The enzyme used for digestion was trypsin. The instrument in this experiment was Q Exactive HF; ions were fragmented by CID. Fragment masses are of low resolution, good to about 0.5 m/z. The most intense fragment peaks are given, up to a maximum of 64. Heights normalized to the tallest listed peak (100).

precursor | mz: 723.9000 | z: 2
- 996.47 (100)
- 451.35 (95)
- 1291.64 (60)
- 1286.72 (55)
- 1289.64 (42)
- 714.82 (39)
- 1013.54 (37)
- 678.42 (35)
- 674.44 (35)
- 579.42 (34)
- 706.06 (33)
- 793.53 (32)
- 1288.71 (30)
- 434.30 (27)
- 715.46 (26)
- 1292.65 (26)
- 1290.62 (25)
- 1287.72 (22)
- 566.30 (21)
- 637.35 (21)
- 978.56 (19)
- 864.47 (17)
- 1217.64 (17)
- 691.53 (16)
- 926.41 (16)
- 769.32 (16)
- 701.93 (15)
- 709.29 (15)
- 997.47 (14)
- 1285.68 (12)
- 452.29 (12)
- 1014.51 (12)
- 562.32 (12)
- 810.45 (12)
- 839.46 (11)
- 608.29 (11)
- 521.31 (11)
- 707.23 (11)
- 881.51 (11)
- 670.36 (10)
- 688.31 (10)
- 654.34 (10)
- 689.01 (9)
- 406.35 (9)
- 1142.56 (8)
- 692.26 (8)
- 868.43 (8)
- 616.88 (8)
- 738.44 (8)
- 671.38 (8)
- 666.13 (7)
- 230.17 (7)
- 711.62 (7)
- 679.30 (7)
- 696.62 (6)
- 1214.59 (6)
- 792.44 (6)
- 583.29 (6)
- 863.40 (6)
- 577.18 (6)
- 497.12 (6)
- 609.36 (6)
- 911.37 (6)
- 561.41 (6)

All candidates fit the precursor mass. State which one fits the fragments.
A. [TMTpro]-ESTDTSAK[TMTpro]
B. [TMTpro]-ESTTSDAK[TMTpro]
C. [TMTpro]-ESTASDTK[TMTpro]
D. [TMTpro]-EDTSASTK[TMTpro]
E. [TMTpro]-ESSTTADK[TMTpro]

E

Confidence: confident, 99%
Interpreted peaks: 406.35 a1; 434.30 b1 or y1-17; 451.35 y1; 452.29 y1 iso1; 521.31 b2; 566.30 y2; 608.29 b3; 609.36 b3 iso1; 637.35 y3; 709.29 b4; 714.82 precursor-18(2+); 738.44 y4; 792.44 b5-18; 810.45 b5; 839.46 y5; 863.40 b6-18; 881.51 b6; 926.41 y6; 978.56 b7-18; 996.47 b7; 997.47 b7 iso1; 1013.54 y7; 1014.51 y7 iso1